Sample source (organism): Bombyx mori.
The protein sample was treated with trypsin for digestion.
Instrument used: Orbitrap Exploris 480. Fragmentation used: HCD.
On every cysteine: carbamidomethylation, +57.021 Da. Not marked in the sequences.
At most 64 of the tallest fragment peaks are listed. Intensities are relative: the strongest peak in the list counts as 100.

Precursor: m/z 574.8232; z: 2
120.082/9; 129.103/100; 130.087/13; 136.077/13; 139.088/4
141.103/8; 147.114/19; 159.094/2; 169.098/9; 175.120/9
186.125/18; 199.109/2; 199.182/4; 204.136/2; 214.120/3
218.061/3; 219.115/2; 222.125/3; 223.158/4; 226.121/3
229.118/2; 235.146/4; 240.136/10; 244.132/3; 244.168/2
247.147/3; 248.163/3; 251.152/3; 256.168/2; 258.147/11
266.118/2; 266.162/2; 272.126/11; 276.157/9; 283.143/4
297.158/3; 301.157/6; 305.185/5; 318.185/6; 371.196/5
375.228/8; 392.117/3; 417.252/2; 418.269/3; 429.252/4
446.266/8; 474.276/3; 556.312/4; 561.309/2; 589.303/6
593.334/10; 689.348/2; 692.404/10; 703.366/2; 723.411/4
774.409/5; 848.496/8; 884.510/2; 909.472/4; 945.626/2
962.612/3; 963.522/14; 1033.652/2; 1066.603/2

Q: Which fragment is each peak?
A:
Imm-F: 120.082
y1-H2O: 129.103
y1-NH3: 130.087
y1: 147.114
b2-NH3: 169.098
b2: 186.125
int. GVV: 256.168
y2-H2O: 258.147
int. DGV: 272.126
y2: 276.157
b3-H2O: 283.143
b3: 301.157
int. VFA: 318.185
int. DGVV: 371.196
y3: 375.228
int. VVFA: 417.252
y4: 446.266
b6: 556.312
y5: 593.334
y6: 692.404
y8: 848.496
y9: 963.522

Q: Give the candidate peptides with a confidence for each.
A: GKDGVVFAVEK
Confidence: 0.99
Close rivals: none

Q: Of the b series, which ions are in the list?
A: b2, b3 and b6.

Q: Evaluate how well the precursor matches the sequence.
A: Calculation gives m/z 574.8191, hence an error of +7.1 ppm.